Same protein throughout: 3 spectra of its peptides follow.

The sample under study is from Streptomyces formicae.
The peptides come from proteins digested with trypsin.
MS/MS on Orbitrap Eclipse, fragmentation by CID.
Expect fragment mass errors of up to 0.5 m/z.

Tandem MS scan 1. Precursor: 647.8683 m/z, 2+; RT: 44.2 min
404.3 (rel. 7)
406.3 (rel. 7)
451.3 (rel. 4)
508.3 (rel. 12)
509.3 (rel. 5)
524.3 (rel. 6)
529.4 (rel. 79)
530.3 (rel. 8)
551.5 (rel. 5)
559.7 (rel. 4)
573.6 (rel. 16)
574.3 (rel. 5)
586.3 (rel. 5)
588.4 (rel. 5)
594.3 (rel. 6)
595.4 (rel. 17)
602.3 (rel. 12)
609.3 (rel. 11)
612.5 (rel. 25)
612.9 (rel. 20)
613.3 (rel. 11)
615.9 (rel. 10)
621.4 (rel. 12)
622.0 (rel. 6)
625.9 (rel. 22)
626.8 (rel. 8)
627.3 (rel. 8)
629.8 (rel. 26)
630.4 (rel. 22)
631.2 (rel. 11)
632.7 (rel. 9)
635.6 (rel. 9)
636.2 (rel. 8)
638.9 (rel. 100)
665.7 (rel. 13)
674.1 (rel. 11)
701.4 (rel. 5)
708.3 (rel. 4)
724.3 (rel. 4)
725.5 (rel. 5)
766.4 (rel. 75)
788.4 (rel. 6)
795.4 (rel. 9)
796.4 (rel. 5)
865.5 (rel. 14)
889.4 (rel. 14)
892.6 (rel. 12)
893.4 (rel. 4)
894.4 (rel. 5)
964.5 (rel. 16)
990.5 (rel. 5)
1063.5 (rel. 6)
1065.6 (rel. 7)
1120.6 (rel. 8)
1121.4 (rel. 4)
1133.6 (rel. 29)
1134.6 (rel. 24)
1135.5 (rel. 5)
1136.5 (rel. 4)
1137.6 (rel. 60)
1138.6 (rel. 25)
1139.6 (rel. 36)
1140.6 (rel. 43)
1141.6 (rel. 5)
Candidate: (tmtpro)-TTSGDVVVGR
How sure: firm
Other possibilities: none
Fragment matches: 638.9 (p-H2O²⁺); 529.4 (y5); 766.4 (b5); 964.5 (b7); 889.4 (y9); 865.5 (b6); 1120.6 (b9); 627.3 (y6-NH3); 530.3 (y5 isotope); 406.3 (b1); 1063.5 (b8); 594.3 (b3); 788.4 (y8); 701.4 (y7); 1121.4 (b9 isotope)

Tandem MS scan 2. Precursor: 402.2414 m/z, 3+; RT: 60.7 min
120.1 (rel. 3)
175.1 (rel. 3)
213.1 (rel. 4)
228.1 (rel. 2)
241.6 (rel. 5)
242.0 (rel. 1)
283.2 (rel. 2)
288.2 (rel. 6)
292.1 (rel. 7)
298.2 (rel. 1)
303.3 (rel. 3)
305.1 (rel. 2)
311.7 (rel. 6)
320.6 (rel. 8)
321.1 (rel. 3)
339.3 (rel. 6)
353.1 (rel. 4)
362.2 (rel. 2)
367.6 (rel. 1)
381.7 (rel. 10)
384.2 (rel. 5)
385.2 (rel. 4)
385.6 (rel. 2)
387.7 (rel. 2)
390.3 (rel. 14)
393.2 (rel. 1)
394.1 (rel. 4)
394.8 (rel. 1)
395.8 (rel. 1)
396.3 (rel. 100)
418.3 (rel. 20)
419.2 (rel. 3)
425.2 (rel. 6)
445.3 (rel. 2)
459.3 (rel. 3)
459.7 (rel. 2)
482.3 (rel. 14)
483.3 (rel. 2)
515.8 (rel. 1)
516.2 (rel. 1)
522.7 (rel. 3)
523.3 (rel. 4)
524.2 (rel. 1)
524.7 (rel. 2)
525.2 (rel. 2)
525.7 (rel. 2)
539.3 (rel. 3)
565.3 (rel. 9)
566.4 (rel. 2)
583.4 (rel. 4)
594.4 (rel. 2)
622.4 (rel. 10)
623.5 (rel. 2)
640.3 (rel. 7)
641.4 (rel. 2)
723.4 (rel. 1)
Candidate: (tmtpro)-LFGTGHLR
How sure: firm
Other possibilities: none
Fragment matches: 396.3 (p-H2O³⁺); 418.3 (b1); 390.3 (a1); 482.3 (y4); 381.7 (b5-H2O²⁺); 622.4 (b3); 565.3 (b2); 320.6 (y6²⁺); 640.3 (y6); 425.2 (y3); 288.2 (y2); 213.1 (y3²⁺); 583.4 (y5); 120.1 (immonium F); 459.3 (b6²⁺); 175.1 (y1); 419.2 (b1 isotope); 483.3 (y4 isotope); 594.4 (a3); 566.4 (b2 isotope); 362.2 (b4²⁺); 641.4 (y6 isotope); 623.5 (b3 isotope); 723.4 (b4)

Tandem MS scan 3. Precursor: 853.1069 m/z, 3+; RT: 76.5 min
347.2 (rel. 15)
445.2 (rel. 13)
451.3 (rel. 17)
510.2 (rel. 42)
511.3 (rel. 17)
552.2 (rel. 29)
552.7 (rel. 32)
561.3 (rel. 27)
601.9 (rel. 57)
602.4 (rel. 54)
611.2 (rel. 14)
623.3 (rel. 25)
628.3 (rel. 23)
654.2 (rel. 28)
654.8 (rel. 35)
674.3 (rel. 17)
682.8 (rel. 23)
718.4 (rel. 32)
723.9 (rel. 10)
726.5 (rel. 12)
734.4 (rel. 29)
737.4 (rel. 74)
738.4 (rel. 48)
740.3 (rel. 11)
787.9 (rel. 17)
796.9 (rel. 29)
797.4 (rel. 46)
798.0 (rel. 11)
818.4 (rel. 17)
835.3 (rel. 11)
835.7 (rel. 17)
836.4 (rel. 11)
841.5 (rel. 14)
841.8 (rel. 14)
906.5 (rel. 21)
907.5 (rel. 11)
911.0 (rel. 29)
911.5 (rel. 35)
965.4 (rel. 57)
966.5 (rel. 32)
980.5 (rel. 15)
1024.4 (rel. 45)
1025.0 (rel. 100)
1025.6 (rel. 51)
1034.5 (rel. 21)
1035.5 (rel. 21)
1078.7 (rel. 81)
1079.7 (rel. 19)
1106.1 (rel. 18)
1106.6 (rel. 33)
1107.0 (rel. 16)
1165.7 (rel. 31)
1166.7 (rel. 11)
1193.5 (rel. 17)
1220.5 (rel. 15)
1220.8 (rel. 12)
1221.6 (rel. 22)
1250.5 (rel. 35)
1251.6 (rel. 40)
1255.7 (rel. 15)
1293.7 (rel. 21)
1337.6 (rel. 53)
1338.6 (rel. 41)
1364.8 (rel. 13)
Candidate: (tmtpro)-ATGTVTAQSVSGDIDINLYDGR
How sure: firm
Other possibilities: none
Fragment matches: 1025.0 (b18²⁺); 1078.7 (y9); 737.4 (y6); 965.4 (y8); 1337.6 (y12); 797.4 (b14²⁺); 510.2 (y4); 1338.6 (y12 isotope); 1250.5 (y11); 911.5 (b16²⁺); 654.8 (b11²⁺); 966.5 (y8 isotope); 734.4 (b5); 623.3 (y5); 682.8 (b12²⁺); 906.5 (b7); 1034.5 (b8); 1079.7 (y9 isotope); 1106.1 (b19²⁺); 1193.5 (y10); 511.3 (y4 isotope); 787.9 (b14-H2O²⁺); 347.2 (y3); 1364.8 (b12); 740.3 (b13²⁺); 835.3 (b6); 907.5 (b7 isotope)

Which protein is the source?
DUF4097 domain-containing protein (KY5_2565, A0A291Q7X3).

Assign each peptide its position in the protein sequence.
TTSGDVVVGR (172-181), ATGTVTAQSVSGDIDINLYDGR (182-203), LFGTGHLR (237-244).

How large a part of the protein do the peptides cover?
16%, that is 40 of 257 residues.